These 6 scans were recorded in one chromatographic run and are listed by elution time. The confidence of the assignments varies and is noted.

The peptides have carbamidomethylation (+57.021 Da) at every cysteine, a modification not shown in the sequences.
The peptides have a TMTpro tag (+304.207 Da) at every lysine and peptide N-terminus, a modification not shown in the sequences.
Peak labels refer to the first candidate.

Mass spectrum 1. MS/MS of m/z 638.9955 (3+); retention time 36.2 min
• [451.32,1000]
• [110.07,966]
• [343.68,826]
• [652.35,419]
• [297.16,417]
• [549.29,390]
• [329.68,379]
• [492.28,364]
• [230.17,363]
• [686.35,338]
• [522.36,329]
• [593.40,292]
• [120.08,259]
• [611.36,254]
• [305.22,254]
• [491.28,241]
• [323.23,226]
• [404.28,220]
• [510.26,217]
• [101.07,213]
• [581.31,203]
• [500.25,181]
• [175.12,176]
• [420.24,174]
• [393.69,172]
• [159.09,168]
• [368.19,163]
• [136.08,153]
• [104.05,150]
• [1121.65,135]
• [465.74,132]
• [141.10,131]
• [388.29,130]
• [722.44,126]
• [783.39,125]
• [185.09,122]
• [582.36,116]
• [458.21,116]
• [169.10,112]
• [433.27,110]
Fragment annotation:
* 104.05 = imm. M
* 110.07 = imm. H
* 305.22 = cleaved tag
* 343.68 = b3++
* 451.32 = y1
* 465.74 = b5++
* 500.25 = b6-H2O++
* 549.29 = b2
* 582.36 = y2
* 686.35 = b3
Putative peptide: EDHLMSAMNMK [very low]

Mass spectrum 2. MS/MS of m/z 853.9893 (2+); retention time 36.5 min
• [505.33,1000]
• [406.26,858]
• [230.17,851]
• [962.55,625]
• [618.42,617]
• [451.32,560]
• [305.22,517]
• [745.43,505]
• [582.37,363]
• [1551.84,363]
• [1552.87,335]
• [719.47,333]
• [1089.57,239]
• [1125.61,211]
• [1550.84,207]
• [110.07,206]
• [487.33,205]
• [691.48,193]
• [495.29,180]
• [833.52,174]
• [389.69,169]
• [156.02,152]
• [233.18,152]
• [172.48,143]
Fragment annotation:
* 305.22 = cleaved tag
* 406.26 = b1
* 451.32 = y1
* 487.33 = b2-H2O
* 505.33 = b2
* 582.37 = y2
* 618.42 = b3
* 719.47 = b4
* 745.43 = y3
* 833.52 = b5
* 962.55 = b6
* 1089.57 = y6
* 1125.61 = b7
Putative peptide: TVITNEYMK [high]
Elemental formula: C64[13C]14H129N13[15N]4O22S | Monoisotopic mass: 1705.9570 Da | Matched intensity: 68% | Species: Mus musculus | Order not shown by the fragments: none

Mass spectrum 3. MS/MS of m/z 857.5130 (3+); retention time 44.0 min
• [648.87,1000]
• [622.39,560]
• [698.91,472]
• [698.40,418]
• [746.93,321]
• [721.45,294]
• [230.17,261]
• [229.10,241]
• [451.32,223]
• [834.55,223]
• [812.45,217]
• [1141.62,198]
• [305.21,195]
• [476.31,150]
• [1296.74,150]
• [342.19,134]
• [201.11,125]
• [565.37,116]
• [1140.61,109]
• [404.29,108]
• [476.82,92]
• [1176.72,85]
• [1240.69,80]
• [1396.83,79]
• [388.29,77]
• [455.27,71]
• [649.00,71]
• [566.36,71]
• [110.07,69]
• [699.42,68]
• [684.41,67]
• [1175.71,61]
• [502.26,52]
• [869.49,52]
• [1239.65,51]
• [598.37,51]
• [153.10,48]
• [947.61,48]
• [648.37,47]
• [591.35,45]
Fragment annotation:
* 201.11 = internal PM-CO
* 229.10 = internal PM
* 305.21 = cleaved tag
* 342.19 = internal PMI
* 404.29 = b1
* 451.32 = y1
* 455.27 = internal PMIL
* 476.31 = b3++
* 565.37 = y2
* 591.35 = b5++
* 622.39 = y3
* 648.87 = b6++
* 698.40 = b7++
* 698.91 = b7++ 13C
* 721.45 = y4
* 746.93 = b8++
* 812.45 = b9++
* 834.55 = y5
* 947.61 = y6
* 1175.71 = y8
* 1176.72 = y8 13C
* 1296.74 = b6
Putative peptide: VKDTEDVPMILVGNK [high]
Elemental formula: C96[13C]21H199N21[15N]6O33S | Monoisotopic mass: 2569.4971 Da | Matched intensity: 77% | Order not shown by the fragments: K2-D3, T4-E5

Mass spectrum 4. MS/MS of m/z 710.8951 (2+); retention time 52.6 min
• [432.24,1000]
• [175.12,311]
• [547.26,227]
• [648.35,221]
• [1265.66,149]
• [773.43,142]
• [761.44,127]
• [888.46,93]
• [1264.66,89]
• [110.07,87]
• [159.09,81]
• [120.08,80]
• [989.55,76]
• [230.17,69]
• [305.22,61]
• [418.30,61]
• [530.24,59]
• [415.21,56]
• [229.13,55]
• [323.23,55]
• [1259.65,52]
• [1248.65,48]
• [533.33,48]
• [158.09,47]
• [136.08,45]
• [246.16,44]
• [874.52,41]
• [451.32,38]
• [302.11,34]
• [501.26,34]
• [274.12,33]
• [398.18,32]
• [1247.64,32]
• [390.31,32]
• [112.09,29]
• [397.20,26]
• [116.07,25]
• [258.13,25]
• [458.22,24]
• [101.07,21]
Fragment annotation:
* 112.09 = imm. R-NH3
* 158.09 = y1-NH3
* 159.09 = imm. W
* 175.12 = y1
* 305.22 = cleaved tag
* 390.31 = a1
* 418.30 = b1
* 533.33 = b2
* 648.35 = b3
* 773.43 = y6
* 888.46 = y7
Putative peptide: LDDAWDLLR [low]

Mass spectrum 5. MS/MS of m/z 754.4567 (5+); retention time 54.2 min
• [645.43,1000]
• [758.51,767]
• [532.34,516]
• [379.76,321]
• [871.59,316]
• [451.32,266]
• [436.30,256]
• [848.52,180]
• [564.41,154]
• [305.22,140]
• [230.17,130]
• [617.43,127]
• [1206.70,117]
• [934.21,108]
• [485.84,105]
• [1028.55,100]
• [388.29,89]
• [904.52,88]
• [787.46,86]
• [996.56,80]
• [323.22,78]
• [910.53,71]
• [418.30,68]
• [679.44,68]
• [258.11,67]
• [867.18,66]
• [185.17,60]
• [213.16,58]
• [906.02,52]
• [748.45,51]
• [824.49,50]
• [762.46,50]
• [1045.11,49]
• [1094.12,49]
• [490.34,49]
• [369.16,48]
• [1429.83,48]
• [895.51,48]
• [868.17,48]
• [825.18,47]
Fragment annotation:
* 185.17 = internal IV-CO
* 213.16 = internal IV
* 258.11 = internal AEG
* 305.22 = cleaved tag
* 418.30 = b1
* 451.32 = y1
* 490.34 = internal GK
* 532.34 = b2
* 564.41 = y2
* 617.43 = a3
* 645.43 = b3
* 679.44 = y3
* 758.51 = b4
* 848.52 = y10++
* 871.59 = b5
* 895.51 = y5
* 996.56 = y6
* 1206.70 = y8
Putative peptide: LNIIIVAEGAIDKNGKPITSEDIK [fairly high]
Elemental formula: C145[13C]28H295N33[15N]8O49 | Monoisotopic mass: 3767.2555 Da | Matched intensity: 67% | Species: Mus musculus | Order not shown by the fragments: V6-N14, G15-K16, P17-I18, S20-E21

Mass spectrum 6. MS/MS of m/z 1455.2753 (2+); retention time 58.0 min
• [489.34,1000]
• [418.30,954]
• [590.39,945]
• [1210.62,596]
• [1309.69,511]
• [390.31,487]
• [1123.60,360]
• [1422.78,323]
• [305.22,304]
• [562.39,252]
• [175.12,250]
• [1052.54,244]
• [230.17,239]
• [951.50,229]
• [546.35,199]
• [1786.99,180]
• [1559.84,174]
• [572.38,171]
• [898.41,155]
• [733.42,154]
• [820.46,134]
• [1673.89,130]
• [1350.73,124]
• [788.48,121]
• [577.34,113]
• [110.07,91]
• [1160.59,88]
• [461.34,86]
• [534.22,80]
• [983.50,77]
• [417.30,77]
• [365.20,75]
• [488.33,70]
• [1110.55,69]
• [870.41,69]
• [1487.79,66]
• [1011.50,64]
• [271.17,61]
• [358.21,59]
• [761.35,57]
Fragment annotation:
* 110.07 = imm. H
* 175.12 = y1
* 271.17 = y2-NH3
* 305.22 = cleaved tag
* 358.21 = y3-NH3
* 365.20 = internal LNH
* 390.31 = a1
* 418.30 = b1
* 461.34 = a2
* 489.34 = b2
* 534.22 = internal PTYGD
* 562.39 = a3
* 572.38 = b3-H2O
* 577.34 = y5
* 590.39 = b3
* 733.42 = y7
* 788.48 = b5
* 820.46 = y8
* 951.50 = y9
* 1052.54 = y10
* 1123.60 = b8
* 1160.59 = y22++
* 1210.62 = y12
* 1309.69 = y13
* 1350.73 = b10
* 1422.78 = y14
* 1487.79 = b11
* 1559.84 = y15
* 1673.89 = y16
* 1786.99 = b14
Putative peptide: LATPTYGDLNHLVSATMSGVTTSLR [high]
Elemental formula: C120[13C]7H210N32[15N]2O41S | Monoisotopic mass: 2908.5289 Da | Matched intensity: 89% | Species: Mus musculus | Order not shown by the fragments: P4-T5, Y6-D8, G19-V20, T21-L24

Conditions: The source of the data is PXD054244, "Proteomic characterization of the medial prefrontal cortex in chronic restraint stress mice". The sample was prepared from Mus musculus. Proteins were digested with trypsin. Measurements were performed with Orbitrap Fusion Lumos as the instrument.